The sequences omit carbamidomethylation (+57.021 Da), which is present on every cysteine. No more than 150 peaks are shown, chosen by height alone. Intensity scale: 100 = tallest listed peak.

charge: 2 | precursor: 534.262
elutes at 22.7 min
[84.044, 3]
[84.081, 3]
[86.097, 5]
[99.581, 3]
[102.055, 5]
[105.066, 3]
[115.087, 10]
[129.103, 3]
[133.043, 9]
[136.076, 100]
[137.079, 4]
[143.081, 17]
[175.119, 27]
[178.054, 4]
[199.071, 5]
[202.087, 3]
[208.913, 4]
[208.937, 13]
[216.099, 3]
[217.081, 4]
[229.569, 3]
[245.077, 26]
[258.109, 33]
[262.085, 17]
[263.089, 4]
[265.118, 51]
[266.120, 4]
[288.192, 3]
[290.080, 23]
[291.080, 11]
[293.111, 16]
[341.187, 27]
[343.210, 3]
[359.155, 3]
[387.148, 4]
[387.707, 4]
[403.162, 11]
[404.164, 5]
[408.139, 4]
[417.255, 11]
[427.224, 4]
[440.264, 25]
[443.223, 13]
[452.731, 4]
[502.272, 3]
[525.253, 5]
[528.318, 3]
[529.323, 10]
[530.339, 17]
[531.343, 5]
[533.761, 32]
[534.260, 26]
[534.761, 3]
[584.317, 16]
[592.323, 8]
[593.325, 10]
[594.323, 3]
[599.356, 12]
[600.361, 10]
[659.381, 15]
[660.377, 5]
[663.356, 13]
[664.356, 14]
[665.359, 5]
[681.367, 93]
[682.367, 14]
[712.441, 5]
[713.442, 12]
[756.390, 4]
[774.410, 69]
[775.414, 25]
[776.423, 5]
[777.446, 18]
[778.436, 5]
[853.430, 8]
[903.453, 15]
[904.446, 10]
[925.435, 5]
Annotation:
- 175.119: y1
- 343.210: y3
- 440.264: y4
- 584.317: y6
- 681.367: y7
- 341.187: y7^2
- 925.435: y9
- 143.081: b2
- 258.109: b3
- 387.148: b4
- 663.356: y7-18
- 115.087: a2
- 359.155: a4
- 525.253: precursor-18^2
- 534.260: precursor^2
- 84.044: imm. E-18
- 102.055: imm. E
- 534.761: precursor^2 13C
- 682.367: y7 13C
Peptide call: AADEPGSPPAR - 99%
Mods: none; Molecular formula: C44H70N14O17; Intensity explained: 32%; Stretches of unproven order: G6-S7, P9-A10
Further peaks fit a co-eluting peptide: YEDEINKR/2 at m/z 533.76, with b2 293.111, b3 408.139, y3 417.255, y4 530.339, y5 659.381, y6 774.410, y7 903.453

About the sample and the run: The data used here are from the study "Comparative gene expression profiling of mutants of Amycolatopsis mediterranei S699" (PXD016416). The sample was sourced from Amycolatopsis mediterranei S699. Sample conditions: material: cells. Digestion enzyme: trypsin. The instrument used was Q Exactive.